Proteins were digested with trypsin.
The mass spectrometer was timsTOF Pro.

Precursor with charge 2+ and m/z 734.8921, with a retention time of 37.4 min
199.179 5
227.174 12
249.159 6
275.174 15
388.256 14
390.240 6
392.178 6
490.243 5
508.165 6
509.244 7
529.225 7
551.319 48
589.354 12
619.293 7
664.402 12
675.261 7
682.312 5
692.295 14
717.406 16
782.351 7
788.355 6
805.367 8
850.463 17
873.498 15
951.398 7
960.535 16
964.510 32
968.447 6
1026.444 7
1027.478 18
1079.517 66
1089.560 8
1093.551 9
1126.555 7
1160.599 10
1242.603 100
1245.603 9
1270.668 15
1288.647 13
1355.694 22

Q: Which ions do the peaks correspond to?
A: y3 +GAK (275.174) | y4 +I (388.256) | y5 +Y (551.319) | y6 +I (664.402) | y8 +DA (850.463) | y9 +N (964.510) | y10 +D (1079.517) | y11 +Y (1242.603) | y12 +L (1355.694) | b2 +IL (227.174) | b3 +Y (390.240) | b7 (805.367) | b7-NH3 (788.355) | a2 (199.179) | int. YDND (508.165)

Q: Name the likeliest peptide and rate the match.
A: ILYDNDAIYIGAK
Posterior probability: 99%

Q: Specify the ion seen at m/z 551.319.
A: The peak at m/z 551.319 is y5: the last 5 residues (YIGAK), charge 1+.

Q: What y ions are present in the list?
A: y3, y4, y5, y6, y8, y9, y10, y11 and y12.

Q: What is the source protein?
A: Carbohydrate family 9 binding domain-like (SAMN05444388_101140, A0A1M5FWE4), residues 73 to 85.